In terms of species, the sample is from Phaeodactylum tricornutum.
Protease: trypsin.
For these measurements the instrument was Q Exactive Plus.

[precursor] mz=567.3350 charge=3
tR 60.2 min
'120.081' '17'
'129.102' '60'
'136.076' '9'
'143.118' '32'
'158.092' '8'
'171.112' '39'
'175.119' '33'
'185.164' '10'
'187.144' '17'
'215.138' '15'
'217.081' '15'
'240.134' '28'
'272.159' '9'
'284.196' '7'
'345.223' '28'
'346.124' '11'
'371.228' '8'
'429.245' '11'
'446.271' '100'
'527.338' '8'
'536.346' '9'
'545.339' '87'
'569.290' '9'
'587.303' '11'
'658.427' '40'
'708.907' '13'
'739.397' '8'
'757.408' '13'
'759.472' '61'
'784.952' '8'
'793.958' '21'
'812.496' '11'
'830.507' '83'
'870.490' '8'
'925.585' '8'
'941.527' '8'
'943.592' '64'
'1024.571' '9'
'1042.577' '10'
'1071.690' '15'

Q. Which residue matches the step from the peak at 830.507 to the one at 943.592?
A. Delta = 113.085; match: leucine or isoleucine (L/I) (residue mass 113.084).

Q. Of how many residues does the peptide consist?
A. It contains 16 residues.

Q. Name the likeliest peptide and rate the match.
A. LGLTDEKLATLVTGIR
Probability: 99%

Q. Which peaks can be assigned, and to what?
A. 143.118 a2, 158.092 y1-NH3, 171.112 b2, 175.119 y1, 187.144 int LT-CO, 215.138 int LT, 217.081 int TD, 272.159 int GLT, 284.196 b3, 345.223 y3, 346.124 int TDE, 371.228 int EKL, 429.245 y4-NH3, 446.271 y4, 536.346 y10^2+, 545.339 y5, 658.427 y6, 708.907 y13^2+, 739.397 b7-H2O, 757.408 b7, 759.472 y7, 784.952 y15-H2O^2+, 793.958 y15^2+, 812.496 y8-H2O, 830.507 y8, 870.490 b8, 925.585 y9-H2O, 941.527 b9, 943.592 y9, 1024.571 b10-H2O, 1042.577 b10, 1071.690 y10

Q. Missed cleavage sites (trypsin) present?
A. 1 skipped, after K7.

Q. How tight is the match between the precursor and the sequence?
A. A theoretical m/z of 567.3366 puts the error at -2.8 ppm.